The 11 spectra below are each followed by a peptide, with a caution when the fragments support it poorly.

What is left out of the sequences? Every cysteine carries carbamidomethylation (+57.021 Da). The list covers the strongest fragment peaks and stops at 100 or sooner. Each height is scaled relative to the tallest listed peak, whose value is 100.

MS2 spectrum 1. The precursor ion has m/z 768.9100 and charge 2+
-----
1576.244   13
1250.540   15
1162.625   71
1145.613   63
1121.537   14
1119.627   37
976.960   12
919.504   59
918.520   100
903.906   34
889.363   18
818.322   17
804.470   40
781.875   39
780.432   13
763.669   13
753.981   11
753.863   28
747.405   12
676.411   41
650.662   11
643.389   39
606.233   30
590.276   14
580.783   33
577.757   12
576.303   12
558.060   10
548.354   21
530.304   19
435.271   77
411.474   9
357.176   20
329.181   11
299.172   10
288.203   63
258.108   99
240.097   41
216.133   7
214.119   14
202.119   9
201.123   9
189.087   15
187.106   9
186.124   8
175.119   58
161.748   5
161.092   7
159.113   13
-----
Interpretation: STSVSR(cit)NQQIFLR
ID confidence: likely
Competing matches: STSVSRN(deam)QQIFLR (unlikely)
Identified fragments for the leading candidate:
y_7+	918.520
b_3-H2O+	258.108
y_3+	435.271
y_9+	1162.625
y_9-NH3+	1145.613
y_2+	288.203
y_1+	175.119
y_5+	676.411
y_6+	804.470
y_4+	548.354
b_4-H2O+	357.176
b_2+	189.087
int(SV-CO)	159.113
int(SV)	187.106
a_2+	161.092

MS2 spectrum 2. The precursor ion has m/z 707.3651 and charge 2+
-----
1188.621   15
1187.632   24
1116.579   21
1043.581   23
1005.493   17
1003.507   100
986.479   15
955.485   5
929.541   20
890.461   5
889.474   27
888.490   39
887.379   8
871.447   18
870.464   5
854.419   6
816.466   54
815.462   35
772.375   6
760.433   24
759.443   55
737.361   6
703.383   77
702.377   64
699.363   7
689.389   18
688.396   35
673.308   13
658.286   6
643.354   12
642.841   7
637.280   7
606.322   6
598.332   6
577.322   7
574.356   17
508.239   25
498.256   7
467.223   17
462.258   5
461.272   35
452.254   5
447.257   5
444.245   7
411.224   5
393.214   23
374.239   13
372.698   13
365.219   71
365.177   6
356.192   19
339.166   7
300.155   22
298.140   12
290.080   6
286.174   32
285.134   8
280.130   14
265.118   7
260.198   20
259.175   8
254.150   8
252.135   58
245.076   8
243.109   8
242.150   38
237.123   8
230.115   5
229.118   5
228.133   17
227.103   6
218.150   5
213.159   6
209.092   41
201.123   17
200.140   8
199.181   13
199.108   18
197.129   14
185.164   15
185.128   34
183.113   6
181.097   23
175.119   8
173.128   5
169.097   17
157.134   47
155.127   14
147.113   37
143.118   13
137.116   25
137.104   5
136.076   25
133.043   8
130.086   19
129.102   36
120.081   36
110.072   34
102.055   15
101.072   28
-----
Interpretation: EPALN(deam)EANLSNLK
ID confidence: probable
Competing matches: EPALNEAN(deam)LSNLK (unlikely)
Modifications: deamidation on N5
Intensity explained: 36%
Bond coverage: 12 of 12
Identified fragments for the leading candidate:
y_9+	1003.507
y_7+	759.443
b_2-H2O+	209.092
y_8+	888.490
y_1+	147.113
y_1-H2O+	129.102
y_6+	688.396
y_4+	461.272
b_5-H2O+	508.239
y_11+	1187.632
b_4-H2O+	393.214
int(ALN(deam))	300.155
y_10+	1116.579
y_2+	260.198
y_1-NH3+	130.086
y_8-NH3+	871.447
a_2+	199.108
y_5+	574.356
y_9-NH3+	986.479
a_1+	102.055
b_3-H2O+	280.130
y_3+	374.239
b_3+	298.140
y_4-NH3+	444.245
y_12++	642.841
b_6-H2O+	637.280
b_2+	227.103
y_8-H2O+	870.464
b_4+	411.224

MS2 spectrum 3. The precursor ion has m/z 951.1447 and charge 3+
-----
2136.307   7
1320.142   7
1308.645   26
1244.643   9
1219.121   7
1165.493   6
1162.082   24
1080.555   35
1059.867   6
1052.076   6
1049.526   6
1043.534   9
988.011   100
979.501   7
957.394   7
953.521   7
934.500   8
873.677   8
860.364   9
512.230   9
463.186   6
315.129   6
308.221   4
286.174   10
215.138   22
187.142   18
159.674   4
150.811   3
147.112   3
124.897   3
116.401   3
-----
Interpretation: TLAENYGQPGATQITASVDRLQQDFK
ID confidence: probable
Modifications: none
Intensity explained: 71%
Bond coverage: 9 of 25
Identified fragments:
y_18++	988.011
y_20++	1080.555
y_21++	1162.082
b_2+	215.138
a_2+	187.142
b_3+	286.174
b_8-NH3+	860.364
b_5-NH3+	512.230
y_19-NH3++	1043.534
y_7+	934.500
y_18-NH3++	979.501
y_22++	1219.121
y_8+	1049.526
int(AEN)	315.129
y_1+	147.112

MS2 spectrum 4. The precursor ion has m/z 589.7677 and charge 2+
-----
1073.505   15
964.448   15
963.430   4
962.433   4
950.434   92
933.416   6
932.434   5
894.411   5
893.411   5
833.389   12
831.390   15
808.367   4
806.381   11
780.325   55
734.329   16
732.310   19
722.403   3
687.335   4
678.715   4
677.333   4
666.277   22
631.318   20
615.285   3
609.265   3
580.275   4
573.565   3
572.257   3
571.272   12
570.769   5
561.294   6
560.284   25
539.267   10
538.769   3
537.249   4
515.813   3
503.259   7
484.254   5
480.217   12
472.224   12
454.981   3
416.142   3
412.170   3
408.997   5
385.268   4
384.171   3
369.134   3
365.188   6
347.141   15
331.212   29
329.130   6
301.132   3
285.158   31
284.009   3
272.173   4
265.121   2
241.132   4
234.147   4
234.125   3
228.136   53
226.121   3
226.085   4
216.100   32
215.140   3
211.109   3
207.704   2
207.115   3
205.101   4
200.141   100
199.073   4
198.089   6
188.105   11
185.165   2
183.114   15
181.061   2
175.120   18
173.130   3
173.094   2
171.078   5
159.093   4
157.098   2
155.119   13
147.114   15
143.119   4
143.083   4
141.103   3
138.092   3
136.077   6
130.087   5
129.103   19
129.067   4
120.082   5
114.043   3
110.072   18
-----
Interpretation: NLGINGEDMSK selected as M+1
ID confidence: probable
Modifications: none
Intensity explained: 45%
Bond coverage: 9 of 10
Identified fragments:
a_2+	200.141
y_9+	950.434
y_7+	780.325
b_2+	228.136
b_3+	285.158
y_6+	666.277
y_1-H2O+	129.103
y_1+	147.114
y_4+	480.217
y_3+	365.188
y_8+ iso1	894.411
y_1-NH3+	130.087
y_8+	893.411
y_2+	234.147
p-H2O++	580.275
b_2-NH3+	211.109
y_5+	609.265
int(NGED)	416.142

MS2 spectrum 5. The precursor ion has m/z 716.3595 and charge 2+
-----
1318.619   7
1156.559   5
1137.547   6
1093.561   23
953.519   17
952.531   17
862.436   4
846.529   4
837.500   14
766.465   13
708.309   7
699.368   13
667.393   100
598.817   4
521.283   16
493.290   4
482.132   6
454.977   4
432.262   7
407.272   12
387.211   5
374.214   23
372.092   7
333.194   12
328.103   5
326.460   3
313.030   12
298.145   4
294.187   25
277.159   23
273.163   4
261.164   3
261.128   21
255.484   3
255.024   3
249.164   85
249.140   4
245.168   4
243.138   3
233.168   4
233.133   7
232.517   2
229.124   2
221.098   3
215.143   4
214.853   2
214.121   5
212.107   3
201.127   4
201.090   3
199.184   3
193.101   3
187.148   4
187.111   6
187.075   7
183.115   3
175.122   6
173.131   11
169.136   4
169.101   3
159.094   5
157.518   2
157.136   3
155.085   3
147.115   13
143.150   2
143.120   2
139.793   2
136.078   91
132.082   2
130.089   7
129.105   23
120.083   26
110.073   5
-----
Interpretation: (carb)-IYCDAVPYLFK
ID confidence: confident
Modifications: carbamylation on the N-terminus
Intensity explained: 55%
Bond coverage: 7 of 10
Identified fragments:
y_5+	667.393
imm(Y)	136.078
imm(F)	120.083
y_2+	294.187
y_2-NH3+	277.159
int(PYL)	374.214
a_1+	129.105
int(PY)	261.128
y_8+	952.531
int(PYLF)	521.283
y_7+	837.500
y_6+	766.465
y_1+	147.115
y_3+	407.272
y_1-NH3+	130.089
int(DA)	187.075
int(PY-CO)	233.133
int(LF-CO)	233.168
int(LF)	261.164

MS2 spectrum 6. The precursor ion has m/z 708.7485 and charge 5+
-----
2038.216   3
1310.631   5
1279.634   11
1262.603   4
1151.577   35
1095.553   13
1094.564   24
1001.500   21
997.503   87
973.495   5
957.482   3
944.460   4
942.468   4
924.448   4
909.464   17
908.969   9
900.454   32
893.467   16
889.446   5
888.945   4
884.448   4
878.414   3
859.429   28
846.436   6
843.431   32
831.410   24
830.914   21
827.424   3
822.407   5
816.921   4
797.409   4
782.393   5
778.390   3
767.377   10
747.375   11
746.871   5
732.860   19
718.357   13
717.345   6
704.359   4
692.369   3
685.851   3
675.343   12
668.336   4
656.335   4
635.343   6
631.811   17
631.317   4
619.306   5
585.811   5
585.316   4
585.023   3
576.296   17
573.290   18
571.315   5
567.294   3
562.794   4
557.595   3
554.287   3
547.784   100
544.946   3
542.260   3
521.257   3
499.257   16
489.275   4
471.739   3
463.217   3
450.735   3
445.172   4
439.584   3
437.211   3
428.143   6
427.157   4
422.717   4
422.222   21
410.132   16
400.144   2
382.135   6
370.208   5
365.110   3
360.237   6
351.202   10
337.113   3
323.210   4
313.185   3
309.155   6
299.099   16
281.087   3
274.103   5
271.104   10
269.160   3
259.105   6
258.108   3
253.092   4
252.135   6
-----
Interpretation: GNSGEPGAPGSKGDTGAKGEPGPVGVQGPPGPAGEEGKR
ID confidence: probable
Modifications: none
Intensity explained: 57%
Bond coverage: 14 of 38
Identified fragments:
y_11++	547.784
y_10+	997.503
y_12+	1151.577
y_9+	900.454
y_8+	843.431
y_11+	1094.564
y_8++	422.222
y_12++	576.296
y_13-NH3++	631.811
b_4-NH3+	299.099
y_10++	499.257
y_19++	893.467
y_15++	718.357
y_6+	675.343
y_13+	1279.634
int(PGPV)	351.202
b_5-NH3+	428.143
y_3+	360.237
int(PGP)	252.135
b_3+	259.105
int(GPPG)	309.155
int(SGE)	274.103
int(PGSK)	370.208
b_5-H2O+	427.157
y_13-H2O++	631.317
y_4+	489.275
b_5+	445.172
y_13-NH3+	1262.603
y_19-H2O++	884.448
y_31+++	957.482
int(PGSKGD)	542.260
y_9++	450.735
y_12-H2O++	567.294
int(AGE)	258.108

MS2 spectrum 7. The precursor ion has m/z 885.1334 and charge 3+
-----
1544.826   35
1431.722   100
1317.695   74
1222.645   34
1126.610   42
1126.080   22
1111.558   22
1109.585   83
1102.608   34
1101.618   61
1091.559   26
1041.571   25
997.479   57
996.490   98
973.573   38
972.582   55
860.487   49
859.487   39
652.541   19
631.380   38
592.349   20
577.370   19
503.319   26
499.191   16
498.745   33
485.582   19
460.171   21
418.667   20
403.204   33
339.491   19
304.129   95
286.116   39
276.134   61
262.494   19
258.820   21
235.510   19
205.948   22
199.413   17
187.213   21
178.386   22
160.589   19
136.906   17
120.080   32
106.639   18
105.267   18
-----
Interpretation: (ac)-NFVASHIANILNSEELDIQDLKK
ID confidence: confident
Modifications: acetylation on the N-terminus
Intensity explained: 62%
Bond coverage: 11 of 22
Identified fragments:
y_12+	1431.722
b_9+	996.490
b_2+	304.129
b_10+	1109.585
y_11+	1317.695
a_2+	276.134
y_9+	1101.618
y_8+	972.582
b_2-H2O+	286.116
y_7+	859.487
y_5+	631.380
y_13+	1544.826
b_11+	1222.645
b_3+	403.204
b_9++	498.745
imm(F)	120.080
b_10-H2O+	1091.559
y_4+	503.319
y_20++	1126.080
int(NSEE)	460.171

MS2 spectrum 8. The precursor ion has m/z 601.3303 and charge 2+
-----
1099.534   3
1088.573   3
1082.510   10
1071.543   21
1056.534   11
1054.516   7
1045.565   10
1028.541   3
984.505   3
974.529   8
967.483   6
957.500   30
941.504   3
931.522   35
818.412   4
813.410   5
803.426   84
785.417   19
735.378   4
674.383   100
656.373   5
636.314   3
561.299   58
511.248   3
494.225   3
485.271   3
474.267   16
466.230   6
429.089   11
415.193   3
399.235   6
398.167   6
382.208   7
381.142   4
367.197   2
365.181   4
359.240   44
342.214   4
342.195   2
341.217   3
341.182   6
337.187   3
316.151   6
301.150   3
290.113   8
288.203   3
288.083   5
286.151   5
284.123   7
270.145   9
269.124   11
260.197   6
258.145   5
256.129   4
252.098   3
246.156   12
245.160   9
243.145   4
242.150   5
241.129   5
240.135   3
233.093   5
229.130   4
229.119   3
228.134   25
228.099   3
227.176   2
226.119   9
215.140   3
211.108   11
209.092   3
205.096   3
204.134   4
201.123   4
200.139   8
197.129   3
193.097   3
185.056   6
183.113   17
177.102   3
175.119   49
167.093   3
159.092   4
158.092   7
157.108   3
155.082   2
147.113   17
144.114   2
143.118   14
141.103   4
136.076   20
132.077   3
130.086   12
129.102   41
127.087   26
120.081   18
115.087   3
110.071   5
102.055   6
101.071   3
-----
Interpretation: (carb)-INKELSDLAR
ID confidence: possible
Competing matches: INK(carb)ELSDLAR (possible)
Identified fragments for the leading candidate:
y_6+	674.383
y_7+	803.426
y_5+	561.299
y_1+	175.119
y_3+	359.240
a_1+	129.102
y_8+	931.522
y_7-H2O+	785.417
int(LS-H2O)	183.113
y_4+	474.267
y_2+	246.156
y_9+	1045.565
b_3-NH3+	382.208
y_1-NH3+	158.092
int(LSD)	316.151
imm(E)	102.055
b_3+	399.235
int(KE)	258.145
y_6-H2O+	656.373
y_3-NH3+	342.214
a_2+	243.145
int(LS)	201.123
y_2-NH3+	229.130
y_1-H2O+	157.108
int(DL)	229.119
y_9-NH3+	1028.541
int(NKEL)	485.271
b_4-NH3+	511.248
int(KE-H2O)	240.135

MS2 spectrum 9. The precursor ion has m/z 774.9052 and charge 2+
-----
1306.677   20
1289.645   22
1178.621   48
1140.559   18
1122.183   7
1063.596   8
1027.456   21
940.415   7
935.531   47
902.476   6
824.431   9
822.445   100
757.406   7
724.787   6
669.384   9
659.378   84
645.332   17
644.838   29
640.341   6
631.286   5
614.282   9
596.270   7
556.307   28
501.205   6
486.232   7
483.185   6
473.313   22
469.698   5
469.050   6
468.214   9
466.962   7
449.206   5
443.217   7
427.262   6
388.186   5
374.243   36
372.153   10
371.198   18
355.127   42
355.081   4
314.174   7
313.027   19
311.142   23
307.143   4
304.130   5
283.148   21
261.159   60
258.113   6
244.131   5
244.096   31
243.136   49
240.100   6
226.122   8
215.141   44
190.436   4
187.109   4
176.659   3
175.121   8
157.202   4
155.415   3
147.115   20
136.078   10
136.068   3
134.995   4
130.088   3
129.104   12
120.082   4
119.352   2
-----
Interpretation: LEQN(deam)QLYGEVINK
ID confidence: confident
Modifications: deamidation on N4
Intensity explained: 68%
Bond coverage: 10 of 12
Identified fragments:
y_7+	822.445
y_6+	659.378
y_2+	261.159
b_2+	243.136
y_10+	1178.621
y_8+	935.531
a_2+	215.141
y_3+	374.243
int(QN(deam))	244.096
y_11-H2O++	644.838
y_4+	473.313
y_11-NH3+	1289.645
y_11+	1306.677
y_1+	147.115
b_3+	371.198
y_11-NH3++	645.332
y_1-H2O+	129.104
int(QN(deam)Q)	372.153
imm(Y)	136.078
b_4-H2O+	468.214
b_5+	614.282
y_9+	1063.596
b_5-H2O+	596.270
int(EQ)	258.113
int(EQ-H2O)	240.100
y_2-NH3+	244.131
int(YGEV)	449.206
y_1-NH3+	130.088

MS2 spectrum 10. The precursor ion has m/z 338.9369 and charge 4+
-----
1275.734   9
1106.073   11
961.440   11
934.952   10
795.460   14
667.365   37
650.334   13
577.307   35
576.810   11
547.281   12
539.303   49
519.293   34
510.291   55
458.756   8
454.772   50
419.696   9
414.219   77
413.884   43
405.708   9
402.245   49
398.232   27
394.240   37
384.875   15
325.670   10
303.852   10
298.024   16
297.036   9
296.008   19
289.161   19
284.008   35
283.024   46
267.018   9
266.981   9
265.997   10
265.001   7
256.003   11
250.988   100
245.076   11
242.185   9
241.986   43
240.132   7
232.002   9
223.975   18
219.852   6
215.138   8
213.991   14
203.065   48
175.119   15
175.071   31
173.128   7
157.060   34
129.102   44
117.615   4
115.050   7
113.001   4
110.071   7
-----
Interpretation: LSDELKQHLNR
ID confidence: confident
Modifications: none
Intensity explained: 36%
Bond coverage: 10 of 10
Identified fragments:
y_8-H2O++	510.291
y_7++	454.772
y_4+	539.303
y_3+	402.245
y_10+++	413.884
y_5+	667.365
y_8++	519.293
y_6++	398.232
y_2+	289.161
y_9+++	384.875
y_1+	175.119
y_6+	795.460
y_5-NH3+	650.334
y_9++	576.810
y_5-NH3++	325.670
a_2+	173.128
imm(H)	110.071

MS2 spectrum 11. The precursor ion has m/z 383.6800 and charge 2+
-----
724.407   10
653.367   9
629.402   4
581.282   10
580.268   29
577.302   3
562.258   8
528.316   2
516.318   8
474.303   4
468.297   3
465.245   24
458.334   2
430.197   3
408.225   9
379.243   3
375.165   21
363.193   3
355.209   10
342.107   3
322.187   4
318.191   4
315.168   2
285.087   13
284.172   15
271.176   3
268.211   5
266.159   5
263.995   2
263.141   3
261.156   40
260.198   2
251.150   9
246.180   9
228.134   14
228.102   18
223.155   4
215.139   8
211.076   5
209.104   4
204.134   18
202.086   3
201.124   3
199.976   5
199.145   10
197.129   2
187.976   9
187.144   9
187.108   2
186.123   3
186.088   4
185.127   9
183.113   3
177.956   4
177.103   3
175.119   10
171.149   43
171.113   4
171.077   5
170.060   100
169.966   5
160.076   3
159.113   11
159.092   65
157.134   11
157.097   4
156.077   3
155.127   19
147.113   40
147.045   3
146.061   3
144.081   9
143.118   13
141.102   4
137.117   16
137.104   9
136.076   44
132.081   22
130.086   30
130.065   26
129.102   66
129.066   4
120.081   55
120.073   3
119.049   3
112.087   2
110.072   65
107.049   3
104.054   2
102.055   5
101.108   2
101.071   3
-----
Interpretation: WN(deam)GFGGK
ID confidence: confident
Modifications: deamidation on N2
Intensity explained: 37%
Bond coverage: 6 of 6
Identified fragments:
y_1-H2O+	129.102
imm(W)	159.092
imm(F)	120.081
y_3+	261.156
y_1+	147.113
y_1-NH3+	130.086
y_6+	580.268
y_5+	465.245
p-NH3++	375.165
y_2+	204.134
b_2-NH3+	285.087
y_4+	408.225
y_2-H2O+	186.123
b_3-NH3+	342.107
y_2-NH3+	187.108
imm(K)	101.108

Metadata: The sample is from Homo sapiens. The peptides result from digestion with trypsin. MS/MS fragmentation: HCD.